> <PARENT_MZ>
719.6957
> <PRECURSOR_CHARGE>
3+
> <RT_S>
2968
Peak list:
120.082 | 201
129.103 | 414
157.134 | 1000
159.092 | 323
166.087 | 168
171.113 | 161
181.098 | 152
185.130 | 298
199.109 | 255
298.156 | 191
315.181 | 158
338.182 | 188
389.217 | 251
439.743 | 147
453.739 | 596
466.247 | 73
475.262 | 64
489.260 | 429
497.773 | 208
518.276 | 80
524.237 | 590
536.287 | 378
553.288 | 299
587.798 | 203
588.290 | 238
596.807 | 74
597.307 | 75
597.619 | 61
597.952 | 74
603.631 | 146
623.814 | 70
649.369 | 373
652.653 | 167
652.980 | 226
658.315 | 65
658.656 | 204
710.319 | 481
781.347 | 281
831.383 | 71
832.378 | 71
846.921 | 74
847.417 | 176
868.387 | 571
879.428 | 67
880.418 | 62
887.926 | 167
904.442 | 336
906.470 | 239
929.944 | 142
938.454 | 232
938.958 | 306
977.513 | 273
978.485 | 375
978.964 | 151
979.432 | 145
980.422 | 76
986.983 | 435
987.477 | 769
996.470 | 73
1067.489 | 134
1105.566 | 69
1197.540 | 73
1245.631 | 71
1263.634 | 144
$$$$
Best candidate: ALPTLSHIQEAQSAWKDDF (high)
Modified residues: none | Elemental formula: C97H145N25O31 | Theoretical neutral mass: 2156.0538 Da | Explained intensity: 54% | Source protein: Probable splicing factor YJU2B (YJU2B, P13994) | Location: 162-180 | Organism: Homo sapiens | Measured neutral mass: 2156.065 Da | Stretches of unproven order: A1-L2, S6-E10, A11-Q12, K16-D18
Annotation: Imm-F = 120.08, a2 = 157.13, Imm-W = 159.09, y1 = 166.09, int PT-CO = 171.11, int PT-H2O = 181.10, b2 = 185.13, int PT = 199.11, int WK = 315.18, int LSH = 338.18, y4 = 524.24, int PTLSH = 536.29, int PTLSHI = 649.37, y5 = 710.32, y6 = 781.35, y14^2+ = 831.38, y7 = 868.39, y15^2+ = 887.93, y16-NH3^2+ = 929.94, y16^2+ = 938.45, y16^2+ isotope = 938.96, y8-NH3 = 979.43, y17^2+ = 986.98, y17^2+ isotope = 987.48, y9 = 1067.49

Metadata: The sample originates from Homo sapiens. The experiment used HCD for fragmentation.